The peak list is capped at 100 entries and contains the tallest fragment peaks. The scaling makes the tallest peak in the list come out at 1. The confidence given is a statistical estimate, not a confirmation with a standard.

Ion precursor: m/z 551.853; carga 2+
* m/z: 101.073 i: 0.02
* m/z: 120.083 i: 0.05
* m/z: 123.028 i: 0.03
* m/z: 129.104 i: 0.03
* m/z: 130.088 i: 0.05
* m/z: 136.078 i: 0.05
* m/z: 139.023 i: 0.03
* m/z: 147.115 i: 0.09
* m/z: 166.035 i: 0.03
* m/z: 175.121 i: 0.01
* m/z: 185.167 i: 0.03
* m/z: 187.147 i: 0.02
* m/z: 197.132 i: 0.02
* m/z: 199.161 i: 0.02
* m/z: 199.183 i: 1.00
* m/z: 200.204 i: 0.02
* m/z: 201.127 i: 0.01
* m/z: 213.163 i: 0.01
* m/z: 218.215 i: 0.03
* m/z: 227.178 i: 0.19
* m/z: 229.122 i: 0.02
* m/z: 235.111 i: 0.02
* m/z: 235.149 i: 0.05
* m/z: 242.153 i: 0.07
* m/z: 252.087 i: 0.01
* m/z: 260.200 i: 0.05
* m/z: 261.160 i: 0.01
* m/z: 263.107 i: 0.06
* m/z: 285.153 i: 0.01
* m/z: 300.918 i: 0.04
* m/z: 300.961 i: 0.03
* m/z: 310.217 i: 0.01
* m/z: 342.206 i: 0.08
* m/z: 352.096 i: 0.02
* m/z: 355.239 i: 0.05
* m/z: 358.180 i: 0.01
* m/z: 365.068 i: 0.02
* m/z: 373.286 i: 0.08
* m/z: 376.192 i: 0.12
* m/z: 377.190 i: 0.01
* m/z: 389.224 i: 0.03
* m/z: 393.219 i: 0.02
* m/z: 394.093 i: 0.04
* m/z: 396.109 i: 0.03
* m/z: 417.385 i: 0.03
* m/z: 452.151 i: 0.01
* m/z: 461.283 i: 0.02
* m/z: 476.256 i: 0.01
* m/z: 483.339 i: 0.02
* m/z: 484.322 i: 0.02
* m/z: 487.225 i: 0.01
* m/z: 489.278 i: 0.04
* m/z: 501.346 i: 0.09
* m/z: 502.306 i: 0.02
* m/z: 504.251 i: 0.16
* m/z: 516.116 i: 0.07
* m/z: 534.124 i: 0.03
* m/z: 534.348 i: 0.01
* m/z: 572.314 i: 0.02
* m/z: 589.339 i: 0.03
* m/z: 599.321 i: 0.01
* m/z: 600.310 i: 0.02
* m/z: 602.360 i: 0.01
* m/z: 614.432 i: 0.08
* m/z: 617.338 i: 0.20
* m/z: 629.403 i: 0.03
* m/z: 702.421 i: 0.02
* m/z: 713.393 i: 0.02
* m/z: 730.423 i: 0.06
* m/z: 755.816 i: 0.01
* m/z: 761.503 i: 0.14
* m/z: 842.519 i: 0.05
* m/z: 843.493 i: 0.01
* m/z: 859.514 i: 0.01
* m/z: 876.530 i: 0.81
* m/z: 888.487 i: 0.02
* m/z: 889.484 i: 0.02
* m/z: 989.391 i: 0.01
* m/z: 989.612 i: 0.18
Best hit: IIDFLQLIK - 0.99
Formula: C54H91N11O13 | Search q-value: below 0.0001 | Observed mass: 1101.691 Da | Order taken from the database: none
Marked peaks:
  147.115 y1
  260.200 y2
  373.286 y3
  501.346 y4
  614.432 y5
  761.503 y6
  876.530 y7
  989.612 y8
  227.178 b2
  342.206 b3
  489.278 b4
  602.360 b5
  730.423 b6
  129.104 y1-H2O
  130.088 y1-NH3
  483.339 y4-H2O
  484.322 y4-NH3
  713.393 b6-NH3
  199.183 a2
  461.283 a4
  201.127 internal ID-CO
  229.122 internal ID
  235.111 internal DF-CO
  242.153 internal LQ
  263.107 internal DF
  355.239 internal LQL
  376.192 internal IDF
  389.224 internal FLQ
  502.306 internal FLQL
  504.251 internal DFLQ
  101.073 immonium Q
  120.083 immonium F
Looks chimeric with: YVNVVELLR/2 at m/z 552.83, with y1 175.121, b3 377.190, b4 476.256, y5 629.403, y7 842.519

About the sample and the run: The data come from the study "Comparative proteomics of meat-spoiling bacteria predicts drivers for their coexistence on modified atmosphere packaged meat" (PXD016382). Sample details: material: bacterial cells; medium: meat simulation medium; time: exponential growth phase. The protease here was trypsin. Instrument: Q Exactive HF-X (fragmentation by HCD).